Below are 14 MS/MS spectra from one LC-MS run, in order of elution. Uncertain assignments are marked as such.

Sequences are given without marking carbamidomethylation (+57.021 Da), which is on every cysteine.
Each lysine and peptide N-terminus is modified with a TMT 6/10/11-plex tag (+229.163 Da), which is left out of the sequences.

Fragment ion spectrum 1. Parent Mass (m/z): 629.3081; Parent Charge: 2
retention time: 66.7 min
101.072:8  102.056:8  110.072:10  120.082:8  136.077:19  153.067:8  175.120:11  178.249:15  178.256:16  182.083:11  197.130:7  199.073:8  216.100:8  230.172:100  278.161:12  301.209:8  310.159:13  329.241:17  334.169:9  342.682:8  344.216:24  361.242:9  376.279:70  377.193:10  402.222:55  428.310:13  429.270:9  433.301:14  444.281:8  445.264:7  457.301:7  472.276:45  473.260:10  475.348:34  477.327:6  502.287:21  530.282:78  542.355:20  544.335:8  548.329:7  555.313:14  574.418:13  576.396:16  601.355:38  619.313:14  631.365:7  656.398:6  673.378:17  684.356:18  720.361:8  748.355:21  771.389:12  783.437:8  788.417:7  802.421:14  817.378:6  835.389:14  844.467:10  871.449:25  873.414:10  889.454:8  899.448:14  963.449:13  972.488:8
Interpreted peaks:
* 182.083 = y1+
* 344.216 = b1+
* 472.276 = b2+
* 619.313 = b3+
* 748.355 = b4+
* 835.389 = b5+
* 963.449 = b6+
* 555.313 = b3-CH4SO+
* 684.356 = b4-CH4SO+
* 771.389 = b5-CH4SO+
* 817.378 = b5-H2O+
* 899.448 = b6-CH4SO+
* 444.281 = a2+
* 720.361 = a4+
* 101.072 = immonium Q
* 102.056 = immonium E
* 136.077 = immonium Y
* 230.172 = whole tag
Potential peptides:
  NQM[Oxidation]ESQLY, 0.99
Precursor mass error: +8.5 ppm
Observed mass: 1256.602 Da
Peptide ends: one end was not made by the enzyme

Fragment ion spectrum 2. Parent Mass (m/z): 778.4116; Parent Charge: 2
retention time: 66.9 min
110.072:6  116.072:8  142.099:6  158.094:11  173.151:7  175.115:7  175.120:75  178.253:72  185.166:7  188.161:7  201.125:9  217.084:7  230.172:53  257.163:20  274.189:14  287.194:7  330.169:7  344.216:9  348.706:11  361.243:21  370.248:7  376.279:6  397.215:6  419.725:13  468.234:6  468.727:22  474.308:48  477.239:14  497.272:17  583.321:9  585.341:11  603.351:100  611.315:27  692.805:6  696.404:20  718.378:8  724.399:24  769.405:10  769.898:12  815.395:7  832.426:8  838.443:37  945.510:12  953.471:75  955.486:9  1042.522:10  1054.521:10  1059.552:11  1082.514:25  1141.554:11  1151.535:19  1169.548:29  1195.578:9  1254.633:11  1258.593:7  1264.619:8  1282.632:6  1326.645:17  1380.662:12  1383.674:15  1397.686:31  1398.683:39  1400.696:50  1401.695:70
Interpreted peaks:
* 175.120 = y1+
* 274.189 = y2+
* 474.308 = y4+
* 603.351 = y5+
* 718.378 = y6+
* 832.426 = y7+
* 945.510 = y8+
* 1059.552 = y9+
* 287.194 = b1+
* 344.216 = b2+
* 497.272 = b3+
* 611.315 = b4+
* 724.399 = b5+
* 838.443 = b6+
* 419.725 = b6++
* 953.471 = b7+
* 477.239 = b7++
* 1082.514 = b8+
* 1169.548 = b9+
* 1282.632 = b10+
* 158.094 = y1-NH3+
* 257.163 = y2-NH3+
* 370.248 = y3-NH3+
* 585.341 = y5-H2O+
* 815.395 = y7-NH3+
* 1042.522 = y9-NH3+
* 1195.578 = y10-NH3+
* 468.234 = b7-H2O++
* 468.727 = b7-NH3++
* 1151.535 = b9-H2O+
* 1264.619 = b10-H2O+
* 583.321 = a4+
* 696.404 = a5+
* 1054.521 = a8+
* 1141.554 = a9+
* 1254.633 = a10+
* 769.405 = precursor-H2O++
* 769.898 = precursor-NH3++
* 201.125 = int SL
* 217.084 = int ES
* 330.169 = int ESL
* 110.072 = immonium H
* 230.172 = whole tag
Potential peptides:
  GGH[Oxidation]NLNDESLVR, 0.90
Precursor mass error: +8.6 ppm
Observed mass: 1554.809 Da

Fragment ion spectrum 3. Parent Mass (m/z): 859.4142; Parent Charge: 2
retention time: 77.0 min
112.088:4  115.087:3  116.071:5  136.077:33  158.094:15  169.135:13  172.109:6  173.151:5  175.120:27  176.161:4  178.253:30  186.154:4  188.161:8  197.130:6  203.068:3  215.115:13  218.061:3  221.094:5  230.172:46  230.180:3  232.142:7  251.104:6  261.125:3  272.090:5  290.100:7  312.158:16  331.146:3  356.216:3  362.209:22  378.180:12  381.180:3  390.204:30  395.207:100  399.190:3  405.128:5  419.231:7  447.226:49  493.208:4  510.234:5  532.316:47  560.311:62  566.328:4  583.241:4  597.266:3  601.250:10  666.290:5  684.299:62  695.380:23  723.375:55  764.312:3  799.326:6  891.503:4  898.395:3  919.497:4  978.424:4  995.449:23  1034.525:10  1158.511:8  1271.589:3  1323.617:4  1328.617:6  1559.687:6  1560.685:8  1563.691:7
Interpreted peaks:
* 175.120 = y1+
* 232.142 = y2+
* 395.207 = y3+
* 510.234 = y4+
* 597.266 = y5+
* 684.299 = y6+
* 799.326 = y7+
* 898.395 = y8+
* 995.449 = y9+
* 1158.511 = y10+
* 1271.589 = y11+
* 1328.617 = y12+
* 390.204 = b1+
* 447.226 = b2+
* 560.311 = b3+
* 723.375 = b4+
* 919.497 = b6+
* 1034.525 = b7+
* 1323.617 = b10+
* 158.094 = y1-NH3+
* 215.115 = y2-NH3+
* 378.180 = y3-NH3+
* 493.208 = y4-NH3+
* 666.290 = y6-H2O+
* 978.424 = y9-NH3+
* 362.209 = a1+
* 419.231 = a2+
* 532.316 = a3+
* 695.380 = a4+
* 891.503 = a6+
* 169.135 = int PV-CO
* 197.130 = int PV
* 203.068 = int DS
* 221.094 = int YG
* 261.125 = int YP
* 272.090 = int DSS-H2O
* 290.100 = int DSS
* 312.158 = int PVD
* 399.190 = int PVDS
* 405.128 = int DSSD
* 601.250 = int PVDSSD
* 112.088 = immonium R-NH3
* 136.077 = immonium Y
* 230.172 = whole tag
Potential peptides:
  CGLYPVDSSDYGR, 0.99
Precursor mass error: +9.2 ppm
Observed mass: 1716.814 Da
Peptide ends: one end was not made by the enzyme

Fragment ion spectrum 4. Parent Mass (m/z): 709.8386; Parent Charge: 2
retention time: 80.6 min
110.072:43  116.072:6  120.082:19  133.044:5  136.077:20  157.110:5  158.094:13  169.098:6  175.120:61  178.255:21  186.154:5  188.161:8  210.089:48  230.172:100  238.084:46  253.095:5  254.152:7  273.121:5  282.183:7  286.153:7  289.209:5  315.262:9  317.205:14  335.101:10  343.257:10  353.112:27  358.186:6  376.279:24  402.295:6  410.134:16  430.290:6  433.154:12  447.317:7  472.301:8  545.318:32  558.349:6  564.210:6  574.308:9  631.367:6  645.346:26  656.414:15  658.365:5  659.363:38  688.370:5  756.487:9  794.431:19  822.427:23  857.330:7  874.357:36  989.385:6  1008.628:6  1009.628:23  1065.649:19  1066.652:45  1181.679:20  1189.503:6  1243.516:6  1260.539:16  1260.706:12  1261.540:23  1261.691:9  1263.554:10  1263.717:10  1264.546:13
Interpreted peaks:
* 175.120 = y1+
* 874.357 = y6+
* 989.385 = y7+
* 317.205 = b1+
* 430.290 = b2+
* 545.318 = b3+
* 659.363 = b4+
* 822.427 = b5+
* 157.110 = y1-H2O+
* 158.094 = y1-NH3+
* 273.121 = y2-NH3+
* 433.154 = y3-NH3+
* 857.330 = y6-NH3+
* 289.209 = a1+
* 402.295 = a2+
* 631.367 = a4+
* 794.431 = a5+
* 120.082 = immonium F
* 133.044 = immonium C(cam)
* 136.077 = immonium Y
* 230.172 = whole tag
Potential peptides:
  SLDNYFCDR, 0.99
Precursor mass error: +9.0 ppm
Observed mass: 1417.663 Da
Peptide ends: one end was not made by the enzyme

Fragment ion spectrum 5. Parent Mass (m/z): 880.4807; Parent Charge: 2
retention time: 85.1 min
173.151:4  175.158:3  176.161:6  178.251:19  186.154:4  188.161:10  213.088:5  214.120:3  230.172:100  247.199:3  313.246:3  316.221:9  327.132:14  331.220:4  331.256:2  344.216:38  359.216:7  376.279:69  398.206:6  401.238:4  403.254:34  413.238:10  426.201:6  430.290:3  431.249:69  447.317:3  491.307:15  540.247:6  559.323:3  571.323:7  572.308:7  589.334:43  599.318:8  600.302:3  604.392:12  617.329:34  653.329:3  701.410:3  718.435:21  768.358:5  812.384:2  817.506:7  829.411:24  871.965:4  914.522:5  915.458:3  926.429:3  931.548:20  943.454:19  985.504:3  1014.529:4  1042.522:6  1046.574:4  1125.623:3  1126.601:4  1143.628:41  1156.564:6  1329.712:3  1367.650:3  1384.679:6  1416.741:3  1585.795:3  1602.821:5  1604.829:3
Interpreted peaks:
* 376.279 = y1+
* 491.307 = y2+
* 604.392 = y3+
* 718.435 = y4+
* 817.506 = y5+
* 931.548 = y6+
* 1046.574 = y7+
* 1143.628 = y8+
* 1329.712 = y9+
* 1416.741 = y10+
* 344.216 = b1+
* 431.249 = b2+
* 617.329 = b3+
* 829.411 = b5+
* 943.454 = b6+
* 1042.522 = b7+
* 1156.564 = b8+
* 1384.679 = b10+
* 701.410 = y4-NH3+
* 914.522 = y6-NH3+
* 1125.623 = y8-H2O+
* 1126.601 = y8-NH3+
* 413.238 = b2-H2O+
* 599.318 = b3-H2O+
* 600.302 = b3-NH3+
* 812.384 = b5-NH3+
* 926.429 = b6-NH3+
* 1367.650 = b10-NH3+
* 316.221 = a1+
* 403.254 = a2+
* 589.334 = a3+
* 915.458 = a6+
* 1014.529 = a7+
* 871.965 = precursor-NH3++
* 213.088 = int PD
* 214.120 = int NV
* 327.132 = int PDN
* 426.201 = int PDNV
* 540.247 = int PDNVN
* 653.329 = int PDNVNL
* 230.172 = whole tag
Potential peptides:
  NSWPDNVNLDK, 0.99
Precursor mass error: +9.2 ppm
Observed mass: 1758.947 Da
Peptide ends: one end was not made by the enzyme

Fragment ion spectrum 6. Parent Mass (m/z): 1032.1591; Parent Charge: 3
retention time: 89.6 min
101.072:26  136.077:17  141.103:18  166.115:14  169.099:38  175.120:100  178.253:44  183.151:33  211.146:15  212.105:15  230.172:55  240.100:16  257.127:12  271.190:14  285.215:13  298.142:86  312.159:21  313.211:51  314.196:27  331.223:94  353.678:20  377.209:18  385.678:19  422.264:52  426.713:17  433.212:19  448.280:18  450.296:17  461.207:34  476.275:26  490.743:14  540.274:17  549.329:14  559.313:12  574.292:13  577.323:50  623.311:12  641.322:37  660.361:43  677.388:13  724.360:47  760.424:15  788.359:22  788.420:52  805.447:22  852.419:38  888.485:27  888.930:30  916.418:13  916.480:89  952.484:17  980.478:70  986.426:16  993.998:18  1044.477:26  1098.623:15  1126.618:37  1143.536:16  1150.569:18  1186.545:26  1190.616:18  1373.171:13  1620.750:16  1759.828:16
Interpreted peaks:
* 175.120 = y1+
* 331.223 = y2+
* 166.115 = y2++
* 788.359 = b4+
* 916.418 = b5+
* 1044.477 = b6+
* 313.211 = y2-H2O+
* 314.196 = y2-NH3+
* 101.072 = immonium Q
* 136.077 = immonium Y
* 230.172 = whole tag
Potential peptides:
  M[Dioxidation]YTMQQPLPAEYLSLSEEEM[Oxidation]DRR, 0.20
  MYTM[Dioxidation]QQPLPAEYLSLSEEEM[Oxidation]DRR, 0.05
  M[Dioxidation]YTMQQP[Oxidation]LPAEYLSLSEEEMDRR, 0.05
  M[Dioxidation]YTMQQPLP[Oxidation]AEYLSLSEEEMDRR, 0.05
  other, 0.65
Observed mass: 3093.455 Da

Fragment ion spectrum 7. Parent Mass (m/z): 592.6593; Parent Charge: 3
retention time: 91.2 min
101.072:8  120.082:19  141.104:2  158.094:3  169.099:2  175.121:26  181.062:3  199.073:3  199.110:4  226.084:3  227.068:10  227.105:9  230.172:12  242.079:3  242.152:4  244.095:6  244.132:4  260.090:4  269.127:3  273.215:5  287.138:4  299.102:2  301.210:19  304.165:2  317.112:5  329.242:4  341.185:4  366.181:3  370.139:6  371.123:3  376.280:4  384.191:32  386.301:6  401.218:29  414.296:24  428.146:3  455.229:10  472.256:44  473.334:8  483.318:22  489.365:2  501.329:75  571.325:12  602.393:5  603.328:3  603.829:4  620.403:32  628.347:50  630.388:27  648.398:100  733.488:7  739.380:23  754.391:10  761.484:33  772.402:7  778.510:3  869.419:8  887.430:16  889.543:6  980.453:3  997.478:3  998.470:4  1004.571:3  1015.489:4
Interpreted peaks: none made
Potential peptides: no reliable match
Observed mass: 1774.956 Da

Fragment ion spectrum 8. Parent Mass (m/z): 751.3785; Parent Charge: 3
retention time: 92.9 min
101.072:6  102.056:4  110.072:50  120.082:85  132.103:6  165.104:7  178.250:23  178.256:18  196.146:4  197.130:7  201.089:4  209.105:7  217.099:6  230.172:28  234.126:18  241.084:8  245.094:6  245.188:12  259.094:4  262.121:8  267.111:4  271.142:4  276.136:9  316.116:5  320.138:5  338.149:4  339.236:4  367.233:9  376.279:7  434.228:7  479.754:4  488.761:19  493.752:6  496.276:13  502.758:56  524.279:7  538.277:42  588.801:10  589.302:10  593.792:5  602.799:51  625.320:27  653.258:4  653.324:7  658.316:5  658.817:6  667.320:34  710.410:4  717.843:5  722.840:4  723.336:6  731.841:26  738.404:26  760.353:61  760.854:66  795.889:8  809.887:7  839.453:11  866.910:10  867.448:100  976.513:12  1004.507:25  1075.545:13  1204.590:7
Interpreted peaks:
* 132.103 = y1+
* 245.188 = y2+
* 367.233 = b1+
* 496.276 = b2+
* 625.320 = b3+
* 738.404 = b4+
* 867.448 = b5+
* 434.228 = b5++
* 1004.507 = b6+
* 502.758 = b6++
* 1075.545 = b7+
* 538.277 = b7++
* 1204.590 = b8+
* 602.799 = b8++
* 667.320 = b9++
* 731.841 = b10++
* 760.353 = b11++
* 809.887 = b12++
* 866.910 = b13++
* 493.752 = b6-H2O++
* 593.792 = b8-H2O++
* 658.316 = b9-H2O++
* 722.840 = b10-H2O++
* 339.236 = a1+
* 710.410 = a4+
* 839.453 = a5+
* 976.513 = a6+
* 201.089 = int AE
* 209.105 = int HA
* 234.126 = int NF-CO
* 241.084 = int EE-H2O
* 259.094 = int EE
* 262.121 = int NF
* 267.111 = int EH
* 271.142 = int GVN
* 276.136 = int FQ
* 316.116 = int EEG
* 320.138 = int EHA-H2O
* 338.149 = int EHA
* 101.072 = immonium Q
* 102.056 = immonium E
* 110.072 = immonium H
* 120.082 = immonium F
* 230.172 = whole tag
* 658.817 = b9-H2O++ 13C
* 723.336 = b10-H2O++ 13C
* 760.854 = b11++ 13C
Potential peptides:
  HEELEHAEEEGVNFQLL, 0.99
Precursor mass error: +7.8 ppm
Observed mass: 2251.114 Da
Peptide ends: one end was not made by the enzyme

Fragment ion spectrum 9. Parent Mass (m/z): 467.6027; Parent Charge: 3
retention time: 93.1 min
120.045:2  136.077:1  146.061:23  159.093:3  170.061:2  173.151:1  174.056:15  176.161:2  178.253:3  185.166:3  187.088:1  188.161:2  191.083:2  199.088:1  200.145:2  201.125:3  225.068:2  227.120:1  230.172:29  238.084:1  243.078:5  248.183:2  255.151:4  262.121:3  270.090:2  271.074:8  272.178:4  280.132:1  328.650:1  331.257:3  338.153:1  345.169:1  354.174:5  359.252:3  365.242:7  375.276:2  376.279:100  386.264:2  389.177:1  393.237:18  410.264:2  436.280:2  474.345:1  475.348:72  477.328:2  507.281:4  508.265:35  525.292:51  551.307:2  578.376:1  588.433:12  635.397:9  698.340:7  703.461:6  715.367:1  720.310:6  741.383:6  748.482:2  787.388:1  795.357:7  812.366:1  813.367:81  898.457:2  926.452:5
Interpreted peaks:
* 376.279 = y1+
* 475.348 = y2+
* 588.433 = y3+
* 703.461 = y4+
* 393.237 = b1+
* 508.265 = b2+
* 698.340 = b3+
* 813.367 = b4+
* 926.452 = b5+
* 359.252 = y1-NH3+
* 795.357 = b4-H2O+
* 365.242 = a1+
* 898.457 = a5+
* 136.077 = immonium Y
* 159.093 = immonium W
* 230.172 = whole tag
Potential peptides:
  YDW[Trp->Kynurenin]DLVK, 0.90
Precursor mass error: +7.8 ppm
Observed mass: 1399.786 Da

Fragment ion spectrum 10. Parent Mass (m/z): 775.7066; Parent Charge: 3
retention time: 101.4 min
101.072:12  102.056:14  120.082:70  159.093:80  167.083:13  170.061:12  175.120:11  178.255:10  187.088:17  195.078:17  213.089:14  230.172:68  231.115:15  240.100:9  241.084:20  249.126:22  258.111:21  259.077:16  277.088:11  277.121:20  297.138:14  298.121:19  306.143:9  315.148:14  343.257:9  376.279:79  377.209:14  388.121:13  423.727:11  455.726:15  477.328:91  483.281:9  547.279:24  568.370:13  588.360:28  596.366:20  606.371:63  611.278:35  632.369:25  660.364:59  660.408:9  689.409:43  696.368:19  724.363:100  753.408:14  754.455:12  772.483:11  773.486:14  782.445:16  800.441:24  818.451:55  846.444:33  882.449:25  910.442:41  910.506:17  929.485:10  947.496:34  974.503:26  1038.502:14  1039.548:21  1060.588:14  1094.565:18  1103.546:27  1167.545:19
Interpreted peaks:
* 376.279 = y1+
* 477.328 = y2+
* 606.371 = y3+
* 753.408 = y4+
* 377.209 = y4++
* 882.449 = y5+
* 611.278 = b3+
* 724.363 = b4+
* 910.442 = b5+
* 1038.502 = b6+
* 1167.545 = b7+
* 588.360 = y3-H2O+
* 689.409 = y4-CH4SO+
* 818.451 = y5-CH4SO+
* 947.496 = y6-CH4SO+
* 1094.565 = y7-CH4SO+
* 696.368 = a4+
* 240.100 = int QE-H2O
* 249.126 = int EF-CO
* 258.111 = int QE
* 259.077 = int EM[Oxidation]-H2O
* 277.088 = int EM[Oxidation]
* 277.121 = int EF
* 315.148 = int WQ
* 101.072 = immonium Q
* 102.056 = immonium E
* 120.082 = immonium F
* 159.093 = immonium W
* 230.172 = whole tag
Potential peptides:
  M[Dioxidation]MSLWQEFEEM[Oxidation]ETK, 0.60
  MM[Dioxidation]SLWQEFEEM[Oxidation]ETK, 0.25
Observed mass: 2324.098 Da

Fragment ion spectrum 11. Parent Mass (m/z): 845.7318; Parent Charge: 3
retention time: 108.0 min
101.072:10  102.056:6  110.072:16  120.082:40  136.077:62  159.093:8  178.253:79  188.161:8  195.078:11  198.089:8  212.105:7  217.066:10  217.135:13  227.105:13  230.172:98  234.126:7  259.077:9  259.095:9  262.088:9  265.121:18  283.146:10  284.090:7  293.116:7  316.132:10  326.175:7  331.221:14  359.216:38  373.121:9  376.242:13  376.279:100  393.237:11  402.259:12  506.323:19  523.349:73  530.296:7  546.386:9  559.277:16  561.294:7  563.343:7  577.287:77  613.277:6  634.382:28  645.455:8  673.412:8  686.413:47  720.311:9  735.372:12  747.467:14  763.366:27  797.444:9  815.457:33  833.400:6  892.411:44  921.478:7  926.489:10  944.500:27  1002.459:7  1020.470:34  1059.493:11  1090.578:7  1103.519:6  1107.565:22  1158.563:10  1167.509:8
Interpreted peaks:
* 376.279 = y1+
* 523.349 = y2+
* 686.413 = y3+
* 815.457 = y4+
* 944.500 = y5+
* 1107.565 = y6+
* 359.216 = b1+
* 577.287 = b2+
* 763.366 = b3+
* 892.411 = b4+
* 1020.470 = b5+
* 1167.509 = b6+
* 506.323 = y2-NH3+
* 797.444 = y4-H2O+
* 926.489 = y5-H2O+
* 559.277 = b2-H2O+
* 1002.459 = b5-H2O+
* 331.221 = a1+
* 735.372 = a3+
* 259.095 = int EE
* 262.088 = int M[Oxidation]N
* 265.121 = int YE-CO
* 293.116 = int YE
* 316.132 = int WE
* 101.072 = immonium Q
* 102.056 = immonium E
* 120.082 = immonium F
* 136.077 = immonium Y
* 159.093 = immonium W
* 230.172 = whole tag
Potential peptides:
  EW[Dioxidation]WEQM[Oxidation]NFYEEYFK, 0.90
Precursor mass error: +9.1 ppm
Observed mass: 2534.174 Da

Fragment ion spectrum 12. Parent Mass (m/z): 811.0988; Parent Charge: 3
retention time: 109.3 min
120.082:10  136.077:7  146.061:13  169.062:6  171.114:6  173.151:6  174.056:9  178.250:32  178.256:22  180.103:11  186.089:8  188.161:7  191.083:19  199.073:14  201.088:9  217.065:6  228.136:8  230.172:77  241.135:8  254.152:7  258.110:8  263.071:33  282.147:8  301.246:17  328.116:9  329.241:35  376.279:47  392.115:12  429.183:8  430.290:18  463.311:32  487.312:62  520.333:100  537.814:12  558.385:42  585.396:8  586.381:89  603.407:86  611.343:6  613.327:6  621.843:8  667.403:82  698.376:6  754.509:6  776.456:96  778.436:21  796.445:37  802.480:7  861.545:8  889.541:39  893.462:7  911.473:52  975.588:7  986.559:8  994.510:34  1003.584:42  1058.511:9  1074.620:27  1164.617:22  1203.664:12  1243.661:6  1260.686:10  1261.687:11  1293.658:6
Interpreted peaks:
* 376.279 = y1+
* 463.311 = y2+
* 520.333 = y3+
* 667.403 = y4+
* 796.445 = y5+
* 911.473 = y6+
* 1058.511 = y7+
* 329.241 = b1+
* 430.290 = b2+
* 487.312 = b3+
* 586.381 = b4+
* 776.456 = b5+
* 889.541 = b6+
* 1003.584 = b7+
* 1074.620 = b8+
* 1203.664 = b9+
* 1260.686 = b10+
* 778.436 = y5-H2O+
* 893.462 = y6-H2O+
* 994.510 = y7-CH4SO+
* 1164.617 = y9-CH4SO+
* 1293.658 = y10-CH4SO+
* 986.559 = b7-NH3+
* 1243.661 = b10-NH3+
* 301.246 = a1+
* 558.385 = a4+
* 861.545 = a6+
* 975.588 = a7+
* 171.114 = int GL
* 186.089 = int NA
* 201.088 = int AE
* 228.136 = int LN
* 258.110 = int AEG
* 263.071 = int M[Oxidation]D
* 392.115 = int M[Oxidation]DE
* 120.082 = immonium F
* 230.172 = whole tag
* 1261.687 = b10+ 13C
Potential peptides:
  VTGVW[Trp->Kynurenin]LNAEGLM[Oxidation]DEFGSK, 0.90
Precursor mass error: +9.8 ppm
Observed mass: 2430.275 Da

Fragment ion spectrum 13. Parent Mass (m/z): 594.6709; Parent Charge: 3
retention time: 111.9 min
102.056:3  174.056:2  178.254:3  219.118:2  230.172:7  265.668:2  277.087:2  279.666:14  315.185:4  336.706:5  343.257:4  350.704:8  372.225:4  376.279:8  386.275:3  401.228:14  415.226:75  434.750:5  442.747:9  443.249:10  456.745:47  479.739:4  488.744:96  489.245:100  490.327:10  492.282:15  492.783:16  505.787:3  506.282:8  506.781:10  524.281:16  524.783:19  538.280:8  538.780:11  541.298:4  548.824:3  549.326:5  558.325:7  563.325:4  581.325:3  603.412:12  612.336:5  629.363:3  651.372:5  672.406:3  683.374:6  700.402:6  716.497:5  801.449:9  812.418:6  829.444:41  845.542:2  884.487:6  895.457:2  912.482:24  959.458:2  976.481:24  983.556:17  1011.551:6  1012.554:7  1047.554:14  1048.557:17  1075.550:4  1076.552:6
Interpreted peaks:
* 376.279 = y1+
* 651.372 = y3+
* 343.257 = b1+
* 490.327 = b2+
* 603.412 = b3+
* 716.497 = b4+
* 845.542 = b5+
* 102.056 = immonium E
* 230.172 = whole tag
Potential peptides:
  LFILEGGGDGW[Dioxidation]K, 0.40
  other, 0.60
Observed mass: 1780.991 Da

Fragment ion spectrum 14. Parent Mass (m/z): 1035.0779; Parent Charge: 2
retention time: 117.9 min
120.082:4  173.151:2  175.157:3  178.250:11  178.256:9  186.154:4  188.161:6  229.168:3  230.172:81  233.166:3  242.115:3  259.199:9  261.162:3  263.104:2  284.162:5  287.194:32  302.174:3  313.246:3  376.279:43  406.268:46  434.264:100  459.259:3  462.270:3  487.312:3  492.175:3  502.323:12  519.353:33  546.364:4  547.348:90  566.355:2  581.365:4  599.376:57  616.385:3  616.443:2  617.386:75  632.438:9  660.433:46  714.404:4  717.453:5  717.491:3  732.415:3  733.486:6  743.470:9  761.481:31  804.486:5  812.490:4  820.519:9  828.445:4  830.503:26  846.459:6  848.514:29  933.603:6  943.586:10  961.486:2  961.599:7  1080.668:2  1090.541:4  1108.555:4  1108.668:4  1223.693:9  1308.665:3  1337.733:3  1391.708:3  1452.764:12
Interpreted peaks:
* 376.279 = y1+
* 617.386 = y3+
* 732.415 = y4+
* 846.459 = y5+
* 961.486 = y6+
* 1108.555 = y7+
* 1308.665 = y9+
* 287.194 = b1+
* 434.264 = b2+
* 547.348 = b3+
* 660.433 = b4+
* 761.481 = b5+
* 848.514 = b6+
* 961.599 = b7+
* 1108.668 = b8+
* 1223.693 = b9+
* 1337.733 = b10+
* 1452.764 = b11+
* 487.312 = y2-NH3+
* 599.376 = y3-H2O+
* 714.404 = y4-H2O+
* 828.445 = y5-H2O+
* 1090.541 = y7-H2O+
* 1391.708 = y10-H2O+
* 743.470 = b5-H2O+
* 830.503 = b6-H2O+
* 943.586 = b7-H2O+
* 259.199 = a1+
* 406.268 = a2+
* 519.353 = a3+
* 632.438 = a4+
* 733.486 = a5+
* 820.519 = a6+
* 933.603 = a7+
* 1080.668 = a8+
* 233.166 = int FI-CO
* 242.115 = int P[Oxidation]Q
* 261.162 = int FI
* 263.104 = int FD
* 284.162 = int ITS-H2O
* 302.174 = int ITS
* 492.175 = int FDND
* 120.082 = immonium F
* 230.172 = whole tag
Potential peptides:
  GFIITSIFDNDP[Oxidation]QK, 0.75
  other, 0.25
Observed mass: 2068.141 Da

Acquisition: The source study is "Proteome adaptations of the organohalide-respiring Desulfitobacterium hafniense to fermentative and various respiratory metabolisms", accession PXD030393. Taxon: Desulfitobacterium hafniense DCB-2. Recorded for this sample: strain: DCB-2; material: cells; extract: OFF-Gel peptide fraction; fraction: 01. The protease used was trypsin. For these measurements the instrument was Orbitrap Fusion Lumos and fragmentation was done by HCD.